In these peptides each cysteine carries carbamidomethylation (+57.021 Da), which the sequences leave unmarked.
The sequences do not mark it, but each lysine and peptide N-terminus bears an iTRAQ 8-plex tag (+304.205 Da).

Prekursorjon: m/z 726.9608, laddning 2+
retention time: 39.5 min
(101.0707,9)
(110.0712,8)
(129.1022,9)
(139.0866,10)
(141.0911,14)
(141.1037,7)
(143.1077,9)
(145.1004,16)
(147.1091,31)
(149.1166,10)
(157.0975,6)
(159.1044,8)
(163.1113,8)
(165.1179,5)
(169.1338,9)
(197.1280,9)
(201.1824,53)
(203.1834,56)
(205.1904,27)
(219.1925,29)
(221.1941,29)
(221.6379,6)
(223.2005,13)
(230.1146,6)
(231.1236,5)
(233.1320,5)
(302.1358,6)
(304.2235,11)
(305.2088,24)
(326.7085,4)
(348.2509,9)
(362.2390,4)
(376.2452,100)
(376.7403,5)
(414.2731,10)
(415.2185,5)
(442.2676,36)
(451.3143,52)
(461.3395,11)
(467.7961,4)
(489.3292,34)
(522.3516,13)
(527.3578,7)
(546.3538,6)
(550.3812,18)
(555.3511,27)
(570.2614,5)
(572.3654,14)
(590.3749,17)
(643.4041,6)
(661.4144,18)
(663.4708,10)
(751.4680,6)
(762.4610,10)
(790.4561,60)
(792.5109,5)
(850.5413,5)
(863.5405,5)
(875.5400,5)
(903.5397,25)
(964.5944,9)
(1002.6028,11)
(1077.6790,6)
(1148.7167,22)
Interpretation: ALTAEIVK
Confidence in the match: 99%
Theoretical neutral mass: 1451.9173 Da; Bond coverage: 7 of 7; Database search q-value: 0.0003; Neutral mass: 1451.907 Da
Marked peaks: 305.2088 (intact tag), 348.2509 (a1), 376.2452 (b1), 415.2185 (internal LTAE), 451.3143 (y1), 461.3395 (a2), 489.3292 (b2), 550.3812 (y2), 572.3654 (b3-H2O), 590.3749 (b3), 643.4041 (b4-H2O), 661.4144 (b4), 663.4708 (y3), 762.4610 (a5), 790.4561 (b5), 792.5109 (y4), 863.5405 (y5), 875.5400 (a6), 903.5397 (b6), 964.5944 (y6), 1002.6028 (b7), 1077.6790 (y7)

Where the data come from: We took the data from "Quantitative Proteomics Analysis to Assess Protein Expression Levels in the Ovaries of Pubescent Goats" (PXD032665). The sample under study is from Capra hircus. Sample details: strain: Anhui white goat; material: ovary; itraq mix: prepubertal and pubertal ovaries. Enzymatic digestion was performed using trypsin. Which instrument? Q Exactive HF.